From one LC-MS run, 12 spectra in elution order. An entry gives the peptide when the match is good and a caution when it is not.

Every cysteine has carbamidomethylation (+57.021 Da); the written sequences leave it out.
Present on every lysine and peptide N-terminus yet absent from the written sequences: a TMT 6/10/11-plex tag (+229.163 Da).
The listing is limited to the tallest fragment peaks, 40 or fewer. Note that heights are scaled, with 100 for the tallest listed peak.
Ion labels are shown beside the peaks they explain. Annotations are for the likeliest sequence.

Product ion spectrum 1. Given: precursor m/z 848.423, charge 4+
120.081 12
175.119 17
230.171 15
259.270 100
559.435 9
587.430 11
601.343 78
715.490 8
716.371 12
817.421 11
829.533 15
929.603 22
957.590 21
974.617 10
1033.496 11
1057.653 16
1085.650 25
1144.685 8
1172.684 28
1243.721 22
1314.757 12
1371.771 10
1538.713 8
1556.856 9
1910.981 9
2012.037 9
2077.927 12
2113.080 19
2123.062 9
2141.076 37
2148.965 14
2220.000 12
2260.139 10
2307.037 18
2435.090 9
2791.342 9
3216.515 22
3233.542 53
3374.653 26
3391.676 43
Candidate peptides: unknown

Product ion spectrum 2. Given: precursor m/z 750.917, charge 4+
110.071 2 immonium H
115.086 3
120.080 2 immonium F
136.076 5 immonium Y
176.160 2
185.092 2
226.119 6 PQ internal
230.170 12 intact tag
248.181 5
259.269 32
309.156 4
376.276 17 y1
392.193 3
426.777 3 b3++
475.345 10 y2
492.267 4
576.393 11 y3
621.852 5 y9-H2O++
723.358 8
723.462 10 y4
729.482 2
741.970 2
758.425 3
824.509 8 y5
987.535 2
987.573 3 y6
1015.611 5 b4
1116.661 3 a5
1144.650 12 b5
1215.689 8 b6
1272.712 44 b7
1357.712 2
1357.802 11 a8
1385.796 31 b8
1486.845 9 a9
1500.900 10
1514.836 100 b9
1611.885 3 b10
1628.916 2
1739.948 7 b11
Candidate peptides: {"KHQYEAGLEPQTTAYTFTVK via the M+1 peak": 0.99}
Formula: C129[13C]12H218N29[15N]3O39
Protein's organism: Bacillus subtilis

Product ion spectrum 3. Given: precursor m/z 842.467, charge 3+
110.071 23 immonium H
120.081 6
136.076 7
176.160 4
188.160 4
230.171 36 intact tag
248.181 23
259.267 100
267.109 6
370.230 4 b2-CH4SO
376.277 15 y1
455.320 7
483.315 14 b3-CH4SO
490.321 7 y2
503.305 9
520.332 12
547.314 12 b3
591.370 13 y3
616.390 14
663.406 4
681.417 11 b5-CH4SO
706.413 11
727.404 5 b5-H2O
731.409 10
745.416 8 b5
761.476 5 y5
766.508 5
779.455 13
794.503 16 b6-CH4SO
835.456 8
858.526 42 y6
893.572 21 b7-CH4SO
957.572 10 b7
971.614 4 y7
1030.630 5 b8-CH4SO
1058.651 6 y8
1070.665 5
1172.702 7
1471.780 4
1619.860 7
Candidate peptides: {"M[Oxidation]GIPTIVHEQ[Deamidated]NSLPGITNK via the M+1 peak": 0.45, "M[Oxidation]GIPTIVHEQN[Deamidated]SLPGITNK via the M+1 peak": 0.30, "M[Oxidation]GIPTIVHEQNSLPGITNK via the M+2 peak": 0.15}
Protein's organism: Bacillus subtilis

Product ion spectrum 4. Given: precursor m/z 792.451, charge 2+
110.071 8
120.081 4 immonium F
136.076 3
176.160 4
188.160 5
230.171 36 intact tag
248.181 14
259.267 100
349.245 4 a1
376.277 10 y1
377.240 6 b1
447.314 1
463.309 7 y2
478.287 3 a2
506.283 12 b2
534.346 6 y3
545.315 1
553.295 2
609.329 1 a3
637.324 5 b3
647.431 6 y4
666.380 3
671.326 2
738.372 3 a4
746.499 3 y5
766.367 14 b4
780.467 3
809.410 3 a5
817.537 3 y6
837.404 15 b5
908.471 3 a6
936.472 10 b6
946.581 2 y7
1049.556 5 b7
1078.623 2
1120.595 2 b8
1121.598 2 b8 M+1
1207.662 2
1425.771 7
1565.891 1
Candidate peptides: {"FEMEAVLASK via the M+1 peak": 0.99}
Formula: C66[13C]8H121N13[15N]2O20S
Protein's organism: Bacillus subtilis

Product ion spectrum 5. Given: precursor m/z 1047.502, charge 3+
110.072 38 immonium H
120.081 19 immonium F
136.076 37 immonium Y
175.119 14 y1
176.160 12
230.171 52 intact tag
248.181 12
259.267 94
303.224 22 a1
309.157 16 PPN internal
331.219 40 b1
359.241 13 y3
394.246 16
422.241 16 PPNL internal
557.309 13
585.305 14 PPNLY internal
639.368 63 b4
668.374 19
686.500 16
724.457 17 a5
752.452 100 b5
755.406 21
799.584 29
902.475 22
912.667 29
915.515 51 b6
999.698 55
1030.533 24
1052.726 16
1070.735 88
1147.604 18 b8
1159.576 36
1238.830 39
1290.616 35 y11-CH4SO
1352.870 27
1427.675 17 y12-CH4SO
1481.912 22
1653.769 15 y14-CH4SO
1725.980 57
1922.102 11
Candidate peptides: {"TPPNLYMTFQPEHM[Oxidation]EQFSPMEALR via the M+1 peak": 0.60, "TPPNLYMTFQPEHMEQFSPM[Oxidation]EALR via the M+1 peak": 0.30}
Protein's organism: Bacillus subtilis

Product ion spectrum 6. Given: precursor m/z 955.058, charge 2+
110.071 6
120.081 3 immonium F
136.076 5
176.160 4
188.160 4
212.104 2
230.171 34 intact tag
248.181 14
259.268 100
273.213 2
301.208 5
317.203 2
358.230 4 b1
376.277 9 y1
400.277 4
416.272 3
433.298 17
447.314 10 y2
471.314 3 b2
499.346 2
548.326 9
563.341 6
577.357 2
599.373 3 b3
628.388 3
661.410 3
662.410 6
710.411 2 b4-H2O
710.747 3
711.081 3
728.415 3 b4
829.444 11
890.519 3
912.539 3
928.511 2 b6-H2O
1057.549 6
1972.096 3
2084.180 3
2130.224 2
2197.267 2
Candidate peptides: {"QLQEFASILSNAK via the M+2 peak": 0.90}
Formula: C80[13C]8H145N19[15N]2O25
Protein's organism: Bacillus subtilis

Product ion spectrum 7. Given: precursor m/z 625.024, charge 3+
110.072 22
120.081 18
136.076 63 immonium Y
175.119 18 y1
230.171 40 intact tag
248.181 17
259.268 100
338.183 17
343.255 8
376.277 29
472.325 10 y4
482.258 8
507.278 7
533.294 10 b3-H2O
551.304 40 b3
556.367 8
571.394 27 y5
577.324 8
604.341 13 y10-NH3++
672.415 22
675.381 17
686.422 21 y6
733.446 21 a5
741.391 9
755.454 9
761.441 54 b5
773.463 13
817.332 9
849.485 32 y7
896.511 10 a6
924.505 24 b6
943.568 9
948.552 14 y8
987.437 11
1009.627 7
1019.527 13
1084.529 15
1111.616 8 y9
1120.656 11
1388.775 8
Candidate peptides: {"YGTPLYVYDVALIR via the M+1 peak": 0.99}
Formula: C87[13C]4H139N18[15N]O23
Protein's organism: Bacillus subtilis

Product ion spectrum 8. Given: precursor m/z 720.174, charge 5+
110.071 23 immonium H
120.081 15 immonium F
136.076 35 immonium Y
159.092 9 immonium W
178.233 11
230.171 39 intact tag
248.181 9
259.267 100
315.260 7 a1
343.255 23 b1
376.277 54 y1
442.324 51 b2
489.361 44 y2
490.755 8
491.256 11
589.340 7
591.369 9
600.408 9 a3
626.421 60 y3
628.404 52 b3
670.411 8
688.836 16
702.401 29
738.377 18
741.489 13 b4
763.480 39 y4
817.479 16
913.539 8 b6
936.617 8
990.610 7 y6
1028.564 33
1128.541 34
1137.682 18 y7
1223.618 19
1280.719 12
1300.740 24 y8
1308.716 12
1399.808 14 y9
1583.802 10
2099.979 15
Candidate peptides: {"LVWLGDDYAALNTNEDGVVYFNIHHIK + a sodium ion in place of a proton (+21.982 Da) (site open)": 0.90}
Protein's organism: Bacillus subtilis

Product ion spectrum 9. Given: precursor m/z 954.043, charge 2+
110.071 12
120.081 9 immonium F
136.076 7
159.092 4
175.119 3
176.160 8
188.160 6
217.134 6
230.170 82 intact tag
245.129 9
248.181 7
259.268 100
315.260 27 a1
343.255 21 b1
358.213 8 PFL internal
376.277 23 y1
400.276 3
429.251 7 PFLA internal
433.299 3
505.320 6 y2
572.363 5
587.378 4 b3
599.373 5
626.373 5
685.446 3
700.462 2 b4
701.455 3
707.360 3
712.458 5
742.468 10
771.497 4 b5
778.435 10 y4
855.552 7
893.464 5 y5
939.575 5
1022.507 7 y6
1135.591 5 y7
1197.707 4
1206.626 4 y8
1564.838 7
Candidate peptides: {"IPFLAIEDCIEK via the M+1 peak": 0.99}
Formula: C82[13C]8H146N16[15N]2O24S
Protein's organism: Bacillus subtilis

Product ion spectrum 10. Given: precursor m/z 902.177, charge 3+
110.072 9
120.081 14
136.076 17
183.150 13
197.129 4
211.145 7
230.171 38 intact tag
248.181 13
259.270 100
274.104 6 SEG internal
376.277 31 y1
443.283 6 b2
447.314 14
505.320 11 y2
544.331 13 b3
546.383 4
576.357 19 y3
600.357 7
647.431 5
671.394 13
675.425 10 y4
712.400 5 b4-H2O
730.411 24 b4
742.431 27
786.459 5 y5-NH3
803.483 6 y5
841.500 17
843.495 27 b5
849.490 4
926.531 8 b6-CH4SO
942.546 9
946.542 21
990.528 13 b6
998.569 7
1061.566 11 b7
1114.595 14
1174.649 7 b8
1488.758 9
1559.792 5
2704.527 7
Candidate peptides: {"NVTWLM[Oxidation]ALPISEGELQVAEK via the M+2 peak": 0.90}
Formula: C116[13C]8H202N26[15N]2O36S
Protein's organism: Bacillus subtilis

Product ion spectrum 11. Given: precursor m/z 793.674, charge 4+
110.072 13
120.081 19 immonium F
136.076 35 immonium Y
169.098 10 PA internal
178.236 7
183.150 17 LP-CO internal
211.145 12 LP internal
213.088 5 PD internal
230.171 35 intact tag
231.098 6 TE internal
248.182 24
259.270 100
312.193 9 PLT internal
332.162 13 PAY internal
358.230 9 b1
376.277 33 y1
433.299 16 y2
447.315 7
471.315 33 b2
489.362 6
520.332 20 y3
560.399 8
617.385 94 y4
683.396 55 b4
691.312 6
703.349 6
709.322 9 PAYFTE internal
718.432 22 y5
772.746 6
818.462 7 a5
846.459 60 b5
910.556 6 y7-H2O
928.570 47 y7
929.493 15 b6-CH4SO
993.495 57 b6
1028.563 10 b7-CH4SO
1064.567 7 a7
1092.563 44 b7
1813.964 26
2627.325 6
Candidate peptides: {"QLPDYM[Oxidation]VPAYFTEVTEIPLTPSGK via the M+1 peak": 0.99}
Formula: C141[13C]8H230N28[15N]2O43S
Protein's organism: Bacillus subtilis

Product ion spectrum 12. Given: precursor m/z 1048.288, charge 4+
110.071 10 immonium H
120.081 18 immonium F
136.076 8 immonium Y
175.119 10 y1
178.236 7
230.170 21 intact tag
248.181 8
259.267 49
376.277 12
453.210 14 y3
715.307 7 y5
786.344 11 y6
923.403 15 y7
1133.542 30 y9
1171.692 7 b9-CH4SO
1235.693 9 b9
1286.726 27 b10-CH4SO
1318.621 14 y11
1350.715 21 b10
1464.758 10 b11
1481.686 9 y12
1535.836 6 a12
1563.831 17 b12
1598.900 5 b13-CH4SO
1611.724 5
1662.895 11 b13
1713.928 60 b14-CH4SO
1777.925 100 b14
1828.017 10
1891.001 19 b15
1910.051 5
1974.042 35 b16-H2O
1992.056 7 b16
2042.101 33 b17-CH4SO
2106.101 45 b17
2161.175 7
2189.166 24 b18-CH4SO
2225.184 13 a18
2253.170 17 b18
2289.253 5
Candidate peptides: {"LM[Oxidation]NAGIRPHN[Deamidated]NVVDITNFVLLEYGQPLHAFDYDR via the M+2 peak": 0.75, "LM[Oxidation]N[Deamidated]AGIRPHNNVVDITNFVLLEYGQPLHAFDYDR via the M+2 peak": 0.05, "LM[Oxidation]NAGIRPHNN[Deamidated]VVDITNFVLLEYGQPLHAFDYDR via the M+2 peak": 0.05}
Protein's organism: Bacillus subtilis

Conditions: Sample from Bacillus subtilis PY79. Experimental condition: strain: PY79; material: mature spores; extract: high pH reversed-phase peptide fraction; fraction: 5. The peptides result from digestion with trypsin. Instrument of acquisition: Orbitrap Fusion.